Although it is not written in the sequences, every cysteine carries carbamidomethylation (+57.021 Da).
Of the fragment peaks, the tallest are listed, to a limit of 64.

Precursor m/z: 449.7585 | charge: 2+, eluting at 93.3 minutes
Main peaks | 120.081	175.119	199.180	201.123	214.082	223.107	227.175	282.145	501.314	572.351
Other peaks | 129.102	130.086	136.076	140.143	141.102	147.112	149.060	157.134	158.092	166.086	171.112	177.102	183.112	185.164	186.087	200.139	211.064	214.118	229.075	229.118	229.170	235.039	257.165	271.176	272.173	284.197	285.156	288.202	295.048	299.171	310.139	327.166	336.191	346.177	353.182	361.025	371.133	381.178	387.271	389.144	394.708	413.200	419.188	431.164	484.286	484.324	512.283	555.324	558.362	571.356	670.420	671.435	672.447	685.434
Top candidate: SAPAAAIAAR (high, 90%)
Modifications: none
Precursor error: -0.9 ppm
Matched intensity: 28%
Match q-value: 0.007
Species: Homo sapiens
Neutral mass: 897.502 Da
Peak labels: y1 = 175.119, y5 = 501.314, y6 = 572.351, b4 = 327.166, y1-NH3 = 158.092, y5-NH3 = 484.286, y6-NH3 = 555.324, a4 = 299.171, internal AAA = 214.118

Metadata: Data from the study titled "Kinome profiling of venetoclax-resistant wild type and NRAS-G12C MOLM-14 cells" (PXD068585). Derived from Homo sapiens. Recorded for this sample: strain: MOLM-14; material: cells; genotype: NRAS G12C; extract: multiplexed kinase inhibitor bead enrichment. The digesting enzyme was trypsin. MS2 spectra: HCD, acquired on Q Exactive HF.